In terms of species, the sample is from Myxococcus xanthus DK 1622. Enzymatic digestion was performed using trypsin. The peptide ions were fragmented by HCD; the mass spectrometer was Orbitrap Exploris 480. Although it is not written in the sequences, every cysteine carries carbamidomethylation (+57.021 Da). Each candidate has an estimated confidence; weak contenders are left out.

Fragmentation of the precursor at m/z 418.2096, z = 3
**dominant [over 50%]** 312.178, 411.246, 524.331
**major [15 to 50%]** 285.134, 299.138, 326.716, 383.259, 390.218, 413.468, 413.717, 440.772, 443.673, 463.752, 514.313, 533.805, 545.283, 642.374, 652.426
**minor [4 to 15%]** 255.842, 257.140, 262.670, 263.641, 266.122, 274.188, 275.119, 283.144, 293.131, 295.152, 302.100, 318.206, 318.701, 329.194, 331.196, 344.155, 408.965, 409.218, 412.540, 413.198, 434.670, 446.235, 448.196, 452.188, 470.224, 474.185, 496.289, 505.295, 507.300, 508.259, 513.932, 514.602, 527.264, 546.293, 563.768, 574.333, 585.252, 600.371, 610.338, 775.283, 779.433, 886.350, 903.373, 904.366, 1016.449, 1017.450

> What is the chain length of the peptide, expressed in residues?
A total of 9 residues.

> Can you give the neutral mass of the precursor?
M = (m/z − 1.00728) × 3 = 1251.607 Da.

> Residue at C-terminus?
Arginine (R)

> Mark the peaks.
514.313 -> y4; 545.283 -> y8²⁺; 463.752 -> y7²⁺; 390.218 -> y6²⁺; 299.138 -> a2; 642.374 -> y5; 413.198 -> internal-FHQ; 779.433 -> y6; 412.540 -> parent-NH3³⁺

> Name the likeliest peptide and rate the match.
1. YYFHQPNKR | 0.90

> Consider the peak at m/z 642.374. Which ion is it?
mz=642.374; ion=y5; description=the last 5 residues (QPNKR), charge 1+

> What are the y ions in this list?
y4, y5, y6, y7 and y8.

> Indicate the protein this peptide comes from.
Beta-ketoacyl-acyl carrier protein synthase (MXAN_7353, Q1CVW2), residues 292 to 300.

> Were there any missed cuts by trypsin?
1: after K8.